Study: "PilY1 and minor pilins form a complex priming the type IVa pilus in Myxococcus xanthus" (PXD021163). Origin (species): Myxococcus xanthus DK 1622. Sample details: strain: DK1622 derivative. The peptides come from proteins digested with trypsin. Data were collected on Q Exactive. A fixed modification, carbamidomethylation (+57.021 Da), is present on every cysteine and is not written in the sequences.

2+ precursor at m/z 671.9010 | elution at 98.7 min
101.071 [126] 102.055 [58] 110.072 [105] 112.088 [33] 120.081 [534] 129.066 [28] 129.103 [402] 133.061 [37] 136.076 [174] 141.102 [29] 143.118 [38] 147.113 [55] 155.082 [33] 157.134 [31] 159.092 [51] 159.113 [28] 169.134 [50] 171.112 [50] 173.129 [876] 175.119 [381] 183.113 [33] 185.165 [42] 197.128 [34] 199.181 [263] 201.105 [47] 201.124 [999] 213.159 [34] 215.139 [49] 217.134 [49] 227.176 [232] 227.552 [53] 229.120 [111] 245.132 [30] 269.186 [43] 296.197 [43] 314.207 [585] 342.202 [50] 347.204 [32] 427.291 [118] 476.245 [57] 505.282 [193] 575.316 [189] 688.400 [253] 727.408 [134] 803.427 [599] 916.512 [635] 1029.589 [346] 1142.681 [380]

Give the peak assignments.
175.12 y(1), 347.20 y(3), 476.25 y(4), 575.32 y(5), 688.40 y(6), 803.43 y(7), 916.51 y(8), 1029.59 y(9), 1142.68 y(10), 201.12 b(2), 314.21 b(3), 427.29 b(4), 183.11 b(2)-H2O, 296.20 b(3)-H2O, 173.13 a(2), 185.17 internal-VL-CO, 199.18 internal-LL-CO, 213.16 internal-VL, 227.18 internal-LL, 229.12 internal-ID, 342.20 internal-LID, 102.06 imm(E), 112.09 imm(R-NH3)

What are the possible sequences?
1) TVLLIDLVETAR [0.99]

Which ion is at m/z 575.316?
The peak at m/z 575.316 is the ion y(5), which here means the last 5 residues (VETAR), charge 1+.

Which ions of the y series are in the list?
y1, y3, y4, y5, y6, y7, y8, y9 and y10.